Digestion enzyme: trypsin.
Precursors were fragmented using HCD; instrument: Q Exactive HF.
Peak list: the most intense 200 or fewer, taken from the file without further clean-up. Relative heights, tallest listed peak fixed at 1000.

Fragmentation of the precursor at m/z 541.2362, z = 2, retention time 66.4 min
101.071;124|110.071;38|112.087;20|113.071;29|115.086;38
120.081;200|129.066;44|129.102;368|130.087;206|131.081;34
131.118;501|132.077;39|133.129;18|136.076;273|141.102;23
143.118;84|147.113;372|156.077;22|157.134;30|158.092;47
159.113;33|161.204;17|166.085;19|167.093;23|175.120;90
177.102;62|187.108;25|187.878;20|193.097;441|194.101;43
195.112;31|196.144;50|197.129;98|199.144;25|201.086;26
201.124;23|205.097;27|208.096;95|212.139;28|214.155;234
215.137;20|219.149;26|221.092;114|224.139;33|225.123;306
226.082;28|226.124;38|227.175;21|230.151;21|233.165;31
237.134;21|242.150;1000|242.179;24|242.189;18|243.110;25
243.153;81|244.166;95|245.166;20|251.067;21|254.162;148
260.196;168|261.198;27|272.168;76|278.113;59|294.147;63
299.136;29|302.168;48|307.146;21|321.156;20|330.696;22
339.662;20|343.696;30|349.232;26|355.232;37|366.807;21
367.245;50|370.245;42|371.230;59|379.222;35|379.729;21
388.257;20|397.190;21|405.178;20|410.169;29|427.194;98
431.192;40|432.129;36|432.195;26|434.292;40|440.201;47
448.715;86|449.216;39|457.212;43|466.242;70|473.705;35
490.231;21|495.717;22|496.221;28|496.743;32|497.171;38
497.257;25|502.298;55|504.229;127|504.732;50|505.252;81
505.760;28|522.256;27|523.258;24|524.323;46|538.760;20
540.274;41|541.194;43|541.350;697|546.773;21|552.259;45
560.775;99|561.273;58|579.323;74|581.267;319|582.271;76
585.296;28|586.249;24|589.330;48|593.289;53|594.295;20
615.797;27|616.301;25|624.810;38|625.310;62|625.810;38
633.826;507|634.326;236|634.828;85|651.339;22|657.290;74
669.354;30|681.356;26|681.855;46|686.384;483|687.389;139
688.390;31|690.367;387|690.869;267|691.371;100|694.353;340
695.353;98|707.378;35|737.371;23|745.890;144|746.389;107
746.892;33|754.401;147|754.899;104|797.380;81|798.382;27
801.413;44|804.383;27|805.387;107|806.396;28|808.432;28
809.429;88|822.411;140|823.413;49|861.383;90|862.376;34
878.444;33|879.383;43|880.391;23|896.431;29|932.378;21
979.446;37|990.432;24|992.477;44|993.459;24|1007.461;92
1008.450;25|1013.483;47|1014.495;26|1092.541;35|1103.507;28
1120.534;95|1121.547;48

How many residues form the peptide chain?
9 residues.

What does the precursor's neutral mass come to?
Taking the proton mass 1.00728 off the m/z and then multiplying by 2 gives 1080.458 Da.

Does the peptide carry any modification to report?
Yes, as follows: oxidation on M8.

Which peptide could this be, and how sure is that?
{"GYGFAEYM(ox)K": "very high"}

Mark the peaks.
| m/z | ion |
|---|---|
| 147.113 | y(1) +K |
| 294.147 | y(2) +M(ox) |
| 457.212 | y(3) +Y |
| 586.249 | y(4) +E |
| 657.290 | y(5) +A |
| 861.383 | y(7) +GF |
| 431.192 | y(7)^2 |
| 221.092 | b(2) +GY |
| 278.113 | b(3) +G |
| 496.221 | b(5) +FA |
| 129.102 | y(1)-H2O |
| 130.087 | y(1)-NH3 |
| 230.151 | y(2)-CH4SO |
| 522.256 | y(4)-CH4SO |
| 593.289 | y(5)-CH4SO |
| 797.380 | y(7)-CH4SO |
| 193.097 | a(2) |
| 120.081 | imm F |
| 136.076 | imm Y |
| 194.101 | a(2)+i |
| 594.295 | y(5)-CH4SO+i |
| 798.382 | y(7)-CH4SO+i |
Probable second peptide in the scan: IQIPRPDDPSNQIK (3+, m/z 540.96): b(2) 242.150, y(2) 260.196, b(3) 355.232, y(3) 388.257, y(4) 502.298, y(5) 589.330, y(6) 686.384, y(7) 801.413, y(9) 1013.483